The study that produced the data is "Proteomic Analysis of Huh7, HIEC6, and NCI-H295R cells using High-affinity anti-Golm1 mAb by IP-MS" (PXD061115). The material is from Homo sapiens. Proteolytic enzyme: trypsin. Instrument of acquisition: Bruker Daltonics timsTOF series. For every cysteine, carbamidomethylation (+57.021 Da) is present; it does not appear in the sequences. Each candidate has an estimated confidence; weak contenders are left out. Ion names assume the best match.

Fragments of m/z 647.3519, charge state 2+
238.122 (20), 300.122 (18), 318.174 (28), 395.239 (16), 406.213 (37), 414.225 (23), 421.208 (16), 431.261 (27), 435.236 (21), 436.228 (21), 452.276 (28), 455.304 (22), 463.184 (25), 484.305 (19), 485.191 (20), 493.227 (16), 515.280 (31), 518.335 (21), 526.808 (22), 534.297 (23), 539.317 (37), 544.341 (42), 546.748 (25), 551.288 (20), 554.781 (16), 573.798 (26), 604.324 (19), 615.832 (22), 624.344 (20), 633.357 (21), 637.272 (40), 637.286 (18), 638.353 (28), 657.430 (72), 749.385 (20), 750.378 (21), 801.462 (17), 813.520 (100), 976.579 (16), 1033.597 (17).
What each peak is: 318.174 [y(3)] | 431.261 [y(4)] | 544.341 [y(5)] | 657.430 [y(6)] | 813.520 [y(7)] | 976.579 [y(8)] | 539.317 [y(9)^2+] | 637.286 [b(5)] | 750.378 [b(6)] | 300.122 [b(3)-H2O] | 463.184 [b(4)-H2O] | 638.353 [precursor-H2O^2+] | 421.208 [int TYK[+27.9949]]
Potential peptides:
- TDTYK[+27.9949]LILNGK [strong, 90%]
Chemical formula: C58H96N14O19 | Monoisotopic mass: 1292.6976 Da | Error: -6.5 ppm | Share of listed intensity explained: 43% | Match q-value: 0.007 | Source protein: Immunoglobulin G-binding protein G (spg, P06654) | Protein's organism: Streptococcus sp. | Measured neutral mass: 1292.689 Da | Residues the ladder does not order: T1-D2, N9-K11